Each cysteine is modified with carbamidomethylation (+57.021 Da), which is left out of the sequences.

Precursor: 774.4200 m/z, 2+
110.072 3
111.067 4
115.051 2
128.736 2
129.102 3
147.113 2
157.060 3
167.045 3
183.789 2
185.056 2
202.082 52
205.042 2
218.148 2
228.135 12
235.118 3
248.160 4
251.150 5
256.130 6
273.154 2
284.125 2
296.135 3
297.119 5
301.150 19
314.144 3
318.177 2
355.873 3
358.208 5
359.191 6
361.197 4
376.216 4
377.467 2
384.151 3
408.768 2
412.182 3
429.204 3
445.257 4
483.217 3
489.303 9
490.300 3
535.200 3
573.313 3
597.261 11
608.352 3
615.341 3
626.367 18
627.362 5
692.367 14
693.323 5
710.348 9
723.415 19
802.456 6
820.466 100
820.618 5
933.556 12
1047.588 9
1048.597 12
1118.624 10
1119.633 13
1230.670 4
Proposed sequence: SNVQANLPPHIQTK isolated at M+1
Confidence in the match: 0.90
Modified residues: none; Calculated mass: 1545.8263 Da; Matched intensity: 81%; Species: Homo sapiens; Observed mass: 1546.825 Da (M+1 peak); Stretches of unproven order: S1-N2
Peak labels:
110.072 3 immonium H
111.067 4 ?
115.051 2 ?
128.736 2 ?
129.102 3 y1-H2O
147.113 2 y1
157.060 3 ?
167.045 3 ?
183.789 2 ?
185.056 2 b2-NH3
202.082 52 b2
205.042 2 ?
218.148 2 ?
228.135 12 internal VQ
235.118 3 internal PH
248.160 4 y2
251.150 5 internal HI
256.130 6 ?
273.154 2 a3
284.125 2 b3-NH3
296.135 3 ?
297.119 5 ?
301.150 19 b3
314.144 3 internal QAN
318.177 2 ?
355.873 3 ?
358.208 5 y3-H2O
359.191 6 y3-NH3
361.197 4 ?
376.216 4 y3
377.467 2 ?
384.151 3 ?
408.768 2 ?
412.182 3 b4-NH3
429.204 3 b4
445.257 4 internal LPPH
483.217 3 b5-NH3
489.303 9 y4
490.300 3 ?
535.200 3 ?
573.313 3 internal PPHIQ
597.261 11 b6-NH3
608.352 3 y5-H2O
615.341 3 y11-NH3²⁺
626.367 18 y5
627.362 5 ?
692.367 14 ?
693.323 5 ?
710.348 9 b7-NH3
723.415 19 y6
802.456 6 y7-H2O
820.466 100 y7
820.618 5 ?
933.556 12 y8
1047.588 9 y9
1048.597 12 y9 M+1
1118.624 10 y10
1119.633 13 y10 M+1
1230.670 4 ?

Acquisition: Organism(s): Homo sapiens. The digesting enzyme was trypsin. Fragmentation mode: HCD.